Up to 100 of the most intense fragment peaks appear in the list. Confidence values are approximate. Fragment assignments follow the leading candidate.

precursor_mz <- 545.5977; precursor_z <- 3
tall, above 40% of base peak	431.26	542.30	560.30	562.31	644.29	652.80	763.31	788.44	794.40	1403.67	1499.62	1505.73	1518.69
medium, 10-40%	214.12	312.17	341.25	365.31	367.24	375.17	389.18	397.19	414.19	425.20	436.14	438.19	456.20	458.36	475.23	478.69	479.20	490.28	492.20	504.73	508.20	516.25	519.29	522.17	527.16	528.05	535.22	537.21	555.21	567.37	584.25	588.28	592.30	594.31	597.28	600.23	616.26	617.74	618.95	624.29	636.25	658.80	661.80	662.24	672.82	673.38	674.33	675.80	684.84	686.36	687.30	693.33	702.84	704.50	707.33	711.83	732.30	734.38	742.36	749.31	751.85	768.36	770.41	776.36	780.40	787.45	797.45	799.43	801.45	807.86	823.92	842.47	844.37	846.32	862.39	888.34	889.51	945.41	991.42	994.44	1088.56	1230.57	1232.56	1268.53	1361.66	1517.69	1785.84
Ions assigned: y_5 (431.26), y_6 +E (560.30), y_7 +L (673.38), y_12^2+ (597.28), y_13^2+ +E (661.80), y_15^2+ +NV (768.36), b_2 +VN (214.12), b_7 (749.31), y_6-H2O (542.30), y_8-NH3 (770.41), y_10-NH3^2+ (504.73), y_12-H2O^2+ (588.28), y_13-H2O^2+ (652.80), y_14-H2O (1403.67), y_14-NH3^2+ (702.84), y_15-H2O (1517.69), y_15-NH3 (1518.69), b_4-NH3 (425.20), b_6-H2O (592.30), b_9-NH3 (945.41)
First choice: VNVEAPDVNLEGLGGK with an aluminium ion in place of three protons (+23.958 Da); the site is not settled
Match confidence: 90%
Precursor neutral mass: 1633.771 Da

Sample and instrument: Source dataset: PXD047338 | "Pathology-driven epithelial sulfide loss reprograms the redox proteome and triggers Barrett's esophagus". The sample under study is from Homo sapiens. Biopsies lysed in HEN buffer with NBF-Cl; persulfidated proteins enriched (dimedone-based switch) or total proteome after methanol/chloroform precipitation; trypsin digestion, HLB desalting; nanoLC C18 gradient, timsTOF Pro 2 PASEF DDA; PEAKS Online. Recorded for this sample: material: esophageal biopsy. Peptides were produced with trypsin as the protease. Note that the instrument was timsTOF Pro 2.